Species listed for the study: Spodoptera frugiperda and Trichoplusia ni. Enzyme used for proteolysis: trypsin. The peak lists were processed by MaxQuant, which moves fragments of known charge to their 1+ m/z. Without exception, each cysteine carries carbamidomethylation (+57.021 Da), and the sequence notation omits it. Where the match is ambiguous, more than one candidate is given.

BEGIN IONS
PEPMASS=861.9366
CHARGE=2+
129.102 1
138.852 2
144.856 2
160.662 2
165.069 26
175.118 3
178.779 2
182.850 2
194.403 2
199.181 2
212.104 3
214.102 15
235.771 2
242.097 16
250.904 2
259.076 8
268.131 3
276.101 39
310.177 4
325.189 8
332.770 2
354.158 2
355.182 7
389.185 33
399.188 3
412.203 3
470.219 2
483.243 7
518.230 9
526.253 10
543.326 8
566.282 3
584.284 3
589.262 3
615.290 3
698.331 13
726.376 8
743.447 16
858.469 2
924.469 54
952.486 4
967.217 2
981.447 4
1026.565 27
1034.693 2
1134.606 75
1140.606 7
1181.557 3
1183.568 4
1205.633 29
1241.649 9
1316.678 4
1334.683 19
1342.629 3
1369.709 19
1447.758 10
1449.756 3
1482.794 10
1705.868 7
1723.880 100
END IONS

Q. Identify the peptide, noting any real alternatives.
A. M[Oxidation]QLEAPLPTSISEYK, probability 99%

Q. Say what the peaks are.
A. 310.177 [y2+], 526.253 [y4+], 726.376 [y6+], 924.469 [y8+], 1134.606 [y10+], 1205.633 [y11+], 1334.683 [y12+], 1447.758 [y13+], 276.101 [b2+], 389.185 [b3+], 518.230 [b4+], 589.262 [b5+], 129.102 [y1-H2O+], 1316.678 [y12-H2O+], 212.104 [b2-CH4SO+], 259.076 [b2-NH3+], 325.189 [b3-CH4SO+]

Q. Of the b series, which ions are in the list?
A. b2, b3, b4 and b5.